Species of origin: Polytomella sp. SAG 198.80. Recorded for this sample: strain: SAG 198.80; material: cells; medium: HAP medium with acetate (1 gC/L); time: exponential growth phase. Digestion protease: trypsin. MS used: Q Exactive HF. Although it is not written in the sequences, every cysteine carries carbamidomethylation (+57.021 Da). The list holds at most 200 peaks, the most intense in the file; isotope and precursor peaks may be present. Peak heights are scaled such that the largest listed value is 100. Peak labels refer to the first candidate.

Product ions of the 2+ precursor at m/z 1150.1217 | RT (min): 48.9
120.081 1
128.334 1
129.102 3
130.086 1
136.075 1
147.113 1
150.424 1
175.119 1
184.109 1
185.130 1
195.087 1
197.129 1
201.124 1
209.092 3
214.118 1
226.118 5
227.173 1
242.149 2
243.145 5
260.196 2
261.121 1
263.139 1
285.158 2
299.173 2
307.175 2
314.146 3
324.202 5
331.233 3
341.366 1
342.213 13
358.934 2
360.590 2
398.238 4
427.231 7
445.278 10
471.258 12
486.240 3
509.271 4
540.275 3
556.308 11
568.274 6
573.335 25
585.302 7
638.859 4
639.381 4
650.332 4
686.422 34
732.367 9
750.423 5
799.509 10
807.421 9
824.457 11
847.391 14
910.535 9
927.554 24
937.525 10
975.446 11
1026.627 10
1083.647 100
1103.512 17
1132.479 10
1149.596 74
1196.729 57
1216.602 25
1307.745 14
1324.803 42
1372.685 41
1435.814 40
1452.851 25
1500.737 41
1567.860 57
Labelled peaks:
1083.647  y10
1567.860  y14
1196.729  y11
1324.803  y12
1500.737  b13
1372.685  b12
1435.814  y13-NH3
686.422  y6
1452.851  y13
1216.602  b10
573.335  y5
927.554  y8
1103.512  b9
1307.745  y12-NH3
847.391  b7
342.213  b3
471.258  b4
975.446  b8
556.308  y5-NH3
1026.627  y9
799.509  y7
445.278  y4
910.535  y8-NH3
807.421  b14++
732.367  b6
585.302  b5
427.231  QQIG internal
568.274  b5-NH3
243.145  b2
324.202  b3-H2O
226.118  b2-NH3
398.238  QIGV internal
129.102  y1-H2O
331.233  y3
314.146  QNA internal
285.158  GVQ internal
242.149  QI internal
260.196  y2
299.173  QIG internal
147.113  y1
227.173  II internal
120.081  F immonium
185.130  AL internal
130.086  y1-NH3
Peptide: NKVENFDQQIGVQIIQNALK (confident)
Modifications: none; Chemical formula: C101H167N29O32; Theoretical neutral mass: 2298.2332 Da; Share of listed intensity explained: 83%; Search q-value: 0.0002; Measured neutral mass: 2298.229 Da